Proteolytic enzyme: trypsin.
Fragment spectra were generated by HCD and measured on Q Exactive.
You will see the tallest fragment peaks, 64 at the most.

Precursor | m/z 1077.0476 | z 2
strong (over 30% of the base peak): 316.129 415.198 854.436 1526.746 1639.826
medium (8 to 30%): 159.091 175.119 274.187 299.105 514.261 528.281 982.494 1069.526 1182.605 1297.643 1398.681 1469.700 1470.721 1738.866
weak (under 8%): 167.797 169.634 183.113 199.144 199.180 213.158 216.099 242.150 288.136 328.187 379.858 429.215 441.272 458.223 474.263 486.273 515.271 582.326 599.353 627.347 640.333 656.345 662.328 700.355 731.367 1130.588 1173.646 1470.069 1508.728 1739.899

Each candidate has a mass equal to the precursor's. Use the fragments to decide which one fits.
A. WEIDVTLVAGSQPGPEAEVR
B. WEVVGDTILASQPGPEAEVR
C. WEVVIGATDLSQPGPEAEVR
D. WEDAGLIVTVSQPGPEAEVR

Option C, WEVVIGATDLSQPGPEAEVR.

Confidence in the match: high
Matched peaks: imm W at 159.091 | y1 at 175.119 | internal-VV at 199.144 | internal-VI at 213.158 | internal-SQ at 216.099 | internal-IGA at 242.150 | y2 at 274.187 | a2 at 288.136 | b2 at 316.129 | internal-EVV at 328.187 | b3 at 415.198 | internal-EVVI at 441.272 | y4 at 474.263 | a4 at 486.273 | b4 at 514.261 | a5 at 599.353 | b5 at 627.347 | y6 at 700.355 | y8 at 854.436 | y9 at 982.494 | y10 at 1069.526 | y11 at 1182.605 | y12 at 1297.643 | y13 at 1398.681 | y14 at 1469.700 | y15-H2O at 1508.728 | y15 at 1526.746 | y16 at 1639.826 | y17 at 1738.866